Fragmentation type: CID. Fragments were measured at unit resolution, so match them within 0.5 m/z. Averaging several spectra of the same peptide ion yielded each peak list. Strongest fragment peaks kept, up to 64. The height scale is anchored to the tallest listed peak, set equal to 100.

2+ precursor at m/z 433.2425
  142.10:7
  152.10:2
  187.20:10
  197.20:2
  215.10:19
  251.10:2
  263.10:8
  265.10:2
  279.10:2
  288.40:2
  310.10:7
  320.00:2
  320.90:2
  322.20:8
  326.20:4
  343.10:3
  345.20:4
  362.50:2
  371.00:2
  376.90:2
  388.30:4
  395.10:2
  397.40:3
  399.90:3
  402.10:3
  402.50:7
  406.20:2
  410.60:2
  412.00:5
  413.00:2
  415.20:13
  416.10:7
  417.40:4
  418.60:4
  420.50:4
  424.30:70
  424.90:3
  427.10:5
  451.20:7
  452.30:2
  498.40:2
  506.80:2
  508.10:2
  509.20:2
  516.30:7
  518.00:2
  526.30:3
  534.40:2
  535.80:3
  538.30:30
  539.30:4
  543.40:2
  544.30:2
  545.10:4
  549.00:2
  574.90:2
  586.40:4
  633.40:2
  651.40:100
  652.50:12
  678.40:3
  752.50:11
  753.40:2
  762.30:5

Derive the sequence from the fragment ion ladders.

The neutral mass is 864.470 Da for the 2+ precursor at m/z 433.2425.

Take water plus a proton (19.018) as the start and read the y series from the C-terminus:
y2 322.20: +303.18 = a gap that fits F + R, or M(+15.99) + R (order open)
y3 451.20: +129.00 = E
y4 538.30: +87.10 = S
y5 651.40: +113.10 = L/I
y6 752.50: +101.10 = T
Gap between the last y ion and the whole peptide (MH+): 112.98 = L/I

b-ion series, N-terminus onward, starting at 1.007 (a proton):
b2 215.10: +214.09 = a gap that fits D + V, or L/I + T (order open)
b4 415.20: +200.10 = a gap that fits A + E, or C + P, or L/I + S, or T + V (order open)
b5 544.30: +129.10 = E
The gap from the last b ion to the whole peptide (MH+, less water) is 303.17, which corresponds to a gap that fits F + R, or M(+15.99) + R (order open)

These steps get as far as LTLSE<gap 303.18>, leaving the gaps open. Each L may be isoleucine.

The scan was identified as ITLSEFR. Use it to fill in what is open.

The gap of 303.18 is FR, calculated 303.170.
Whole peptide: calculated 864.471 Da, measured 864.470.

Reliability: confident, 99%
Peak identities:
ion	m/z
a2	187.20
b2-H2O	197.20
b2	215.10
y2	322.20
y5++	326.20
b4	415.20
parent-H2O++	424.30
y3	451.20
y3 isotope	452.30
a5	516.30
b5-H2O	526.30
y4	538.30
y4 isotope	539.30
b5	544.30
y5-H2O	633.40
y5	651.40
y5 isotope	652.50
y6	752.50
y6 isotope	753.40